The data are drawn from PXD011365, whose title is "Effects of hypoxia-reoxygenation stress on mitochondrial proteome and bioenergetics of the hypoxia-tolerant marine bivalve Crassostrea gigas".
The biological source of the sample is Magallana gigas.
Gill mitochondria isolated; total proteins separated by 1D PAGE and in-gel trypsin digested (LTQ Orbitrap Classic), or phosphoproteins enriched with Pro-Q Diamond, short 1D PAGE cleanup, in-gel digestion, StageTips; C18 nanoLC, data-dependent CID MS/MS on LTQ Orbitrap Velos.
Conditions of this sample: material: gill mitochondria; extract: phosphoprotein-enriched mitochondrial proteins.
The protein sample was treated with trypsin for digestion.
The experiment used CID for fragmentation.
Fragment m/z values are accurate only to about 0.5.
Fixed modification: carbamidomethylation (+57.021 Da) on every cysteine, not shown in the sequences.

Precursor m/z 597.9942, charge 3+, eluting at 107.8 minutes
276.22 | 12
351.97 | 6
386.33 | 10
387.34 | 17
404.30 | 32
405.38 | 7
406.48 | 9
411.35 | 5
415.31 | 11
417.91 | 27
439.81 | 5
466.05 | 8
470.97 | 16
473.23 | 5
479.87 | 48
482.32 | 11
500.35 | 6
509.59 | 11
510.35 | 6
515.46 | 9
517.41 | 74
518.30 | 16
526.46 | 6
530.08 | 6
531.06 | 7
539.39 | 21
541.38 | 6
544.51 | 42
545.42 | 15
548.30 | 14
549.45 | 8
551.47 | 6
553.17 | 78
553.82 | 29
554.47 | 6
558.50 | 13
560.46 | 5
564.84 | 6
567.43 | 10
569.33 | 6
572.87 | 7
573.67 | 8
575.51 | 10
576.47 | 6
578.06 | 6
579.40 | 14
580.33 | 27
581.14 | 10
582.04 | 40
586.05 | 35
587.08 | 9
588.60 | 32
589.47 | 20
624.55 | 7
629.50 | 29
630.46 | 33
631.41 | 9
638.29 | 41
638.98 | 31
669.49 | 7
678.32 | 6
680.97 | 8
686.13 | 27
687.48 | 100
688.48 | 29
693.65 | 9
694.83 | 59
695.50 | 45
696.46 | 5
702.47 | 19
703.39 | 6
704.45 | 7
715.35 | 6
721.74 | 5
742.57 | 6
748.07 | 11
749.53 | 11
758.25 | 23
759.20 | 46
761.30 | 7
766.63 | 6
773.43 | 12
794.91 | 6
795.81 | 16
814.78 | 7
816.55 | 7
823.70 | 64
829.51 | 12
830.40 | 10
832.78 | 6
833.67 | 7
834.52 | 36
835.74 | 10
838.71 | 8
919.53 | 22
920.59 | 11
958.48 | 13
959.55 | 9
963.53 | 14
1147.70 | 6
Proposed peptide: KQFGSPLAEFGLIQEK
Certainty: 99%
Elemental formula: C83H130N20O24
Matched intensity: 58%
Backbone bonds with an ion: 9 of 15
Observed mass: 1790.961 Da
Order taken from the database: K1-S5, L7-A8, I13-Q14
Interpreted peaks:
y2: 276.22
y4: 517.41
y5: 630.46
y6: 687.48
y7: 834.52
y7++: 417.91
y8: 963.53
y8++: 482.32
y10: 1147.70
b5: 548.30
b8: 829.51
b8++: 415.31
b9: 958.48
b9++: 479.87
b10++: 553.17
b11++: 582.04
b12++: 638.29
b14++: 759.20
b15++: 823.70
y4-NH3: 500.35
y6-H2O: 669.49
y7-H2O: 816.55
b8-H2O++: 406.48
b9-H2O++: 470.97
b10-H2O++: 544.51
b12-H2O++: 629.50
b3-H2O or y3-H2O: 386.33
b3-NH3 or y3-NH3: 387.34
y3 or b3: 404.30
b13-H2O++ or y13-H2O++: 686.13
y13++ or b13++: 694.83
y4 M+1: 518.30
y5 M+1: 631.41
y6 M+1: 688.48
b9 M+1: 959.55